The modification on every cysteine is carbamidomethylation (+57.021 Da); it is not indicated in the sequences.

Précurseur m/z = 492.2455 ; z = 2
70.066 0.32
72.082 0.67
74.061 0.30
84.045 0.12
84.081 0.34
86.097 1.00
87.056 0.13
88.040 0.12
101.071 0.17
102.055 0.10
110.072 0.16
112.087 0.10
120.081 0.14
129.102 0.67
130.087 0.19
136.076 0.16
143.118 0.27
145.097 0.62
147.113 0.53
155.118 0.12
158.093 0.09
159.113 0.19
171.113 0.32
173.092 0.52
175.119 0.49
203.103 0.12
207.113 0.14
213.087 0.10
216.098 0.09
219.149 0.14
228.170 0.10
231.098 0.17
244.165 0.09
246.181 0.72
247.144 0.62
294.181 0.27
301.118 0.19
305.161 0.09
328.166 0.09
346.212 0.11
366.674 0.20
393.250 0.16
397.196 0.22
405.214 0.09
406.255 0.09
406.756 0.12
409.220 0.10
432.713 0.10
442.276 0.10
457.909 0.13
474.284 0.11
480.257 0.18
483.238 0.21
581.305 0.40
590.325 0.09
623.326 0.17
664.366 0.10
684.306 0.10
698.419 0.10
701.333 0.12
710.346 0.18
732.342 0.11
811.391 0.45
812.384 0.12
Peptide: TATETAAYR
Conf.: 0.99
Modified residues: none
Calculated monoisotopic mass: 982.4720 Da
Mass error: +4.5 ppm
Backbone bonds with an ion: 6 of 8
Neutral mass: 982.476 Da
Marked peaks:
70.066 0.32 = unknown
72.082 0.67 = unknown
74.061 0.30 = a1
84.045 0.12 = immonium E-H2O
84.081 0.34 = unknown
86.097 1.00 = unknown
87.056 0.13 = unknown
88.040 0.12 = unknown
101.071 0.17 = unknown
102.055 0.10 = immonium E
110.072 0.16 = unknown
112.087 0.10 = immonium R-NH3
120.081 0.14 = unknown
129.102 0.67 = unknown
130.087 0.19 = unknown
136.076 0.16 = immonium Y
143.118 0.27 = unknown
145.097 0.62 = a2
147.113 0.53 = unknown
155.118 0.12 = unknown
158.093 0.09 = y1-NH3
159.113 0.19 = unknown
171.113 0.32 = unknown
173.092 0.52 = b2
175.119 0.49 = y1
203.103 0.12 = unknown
207.113 0.14 = unknown
213.087 0.10 = unknown
216.098 0.09 = unknown
219.149 0.14 = unknown
228.170 0.10 = unknown
231.098 0.17 = unknown
244.165 0.09 = unknown
246.181 0.72 = unknown
247.144 0.62 = unknown
294.181 0.27 = unknown
301.118 0.19 = unknown
305.161 0.09 = unknown
328.166 0.09 = unknown
346.212 0.11 = unknown
366.674 0.20 = unknown
393.250 0.16 = unknown
397.196 0.22 = y7-H2O(2+)
405.214 0.09 = unknown
406.255 0.09 = unknown
406.756 0.12 = unknown
409.220 0.10 = y3
432.713 0.10 = y8-H2O(2+)
442.276 0.10 = unknown
457.909 0.13 = unknown
474.284 0.11 = unknown
480.257 0.18 = y4
483.238 0.21 = prec-H2O(2+)
581.305 0.40 = y5
590.325 0.09 = unknown
623.326 0.17 = unknown
664.366 0.10 = unknown
684.306 0.10 = unknown
698.419 0.10 = unknown
701.333 0.12 = unknown
710.346 0.18 = y6
732.342 0.11 = unknown
811.391 0.45 = y7
812.384 0.12 = unknown

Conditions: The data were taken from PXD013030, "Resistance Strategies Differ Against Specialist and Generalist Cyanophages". The digestion used trypsin. Instrument: Q Exactive; fragmentation: HCD.